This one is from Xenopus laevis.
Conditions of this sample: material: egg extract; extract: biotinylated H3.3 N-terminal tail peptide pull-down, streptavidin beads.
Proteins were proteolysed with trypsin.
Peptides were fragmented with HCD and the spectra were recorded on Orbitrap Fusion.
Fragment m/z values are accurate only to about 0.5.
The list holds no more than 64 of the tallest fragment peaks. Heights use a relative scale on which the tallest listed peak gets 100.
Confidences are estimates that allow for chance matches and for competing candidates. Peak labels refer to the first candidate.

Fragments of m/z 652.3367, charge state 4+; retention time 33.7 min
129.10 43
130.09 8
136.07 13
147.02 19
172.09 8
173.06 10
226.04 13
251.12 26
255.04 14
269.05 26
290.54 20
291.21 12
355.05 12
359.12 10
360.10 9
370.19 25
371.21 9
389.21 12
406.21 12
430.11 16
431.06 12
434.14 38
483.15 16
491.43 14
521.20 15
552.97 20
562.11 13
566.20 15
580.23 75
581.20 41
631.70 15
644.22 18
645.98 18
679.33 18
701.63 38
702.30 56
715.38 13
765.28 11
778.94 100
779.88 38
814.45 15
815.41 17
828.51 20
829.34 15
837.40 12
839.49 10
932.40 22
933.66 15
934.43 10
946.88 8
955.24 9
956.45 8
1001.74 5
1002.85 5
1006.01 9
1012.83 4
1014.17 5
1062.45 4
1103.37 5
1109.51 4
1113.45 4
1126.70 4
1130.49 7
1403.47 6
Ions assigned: 136.07 = Imm-Y, 251.12 = b2, 269.05 = y2, 290.54 = y5++, 370.19 = y3, 483.15 = y4, 566.20 = b9++, 580.23 = y5, 631.70 = y13++, 679.33 = y6, 701.63 = b13++, 702.30 = b6, 778.94 = b15++, 828.51 = b16++, 837.40 = y8, 839.49 = b7, 1014.17 = b20++, 1062.45 = b21++, 1113.45 = b9-NH3, 1130.49 = b9
Top candidate: LHSVHQHYQSAGGPGVNGTVPLTHI, high
Mods: none
Elemental formula: C115H176N36O34
Intensity explained: 45%
Backbone bonds with an ion: 14 of 24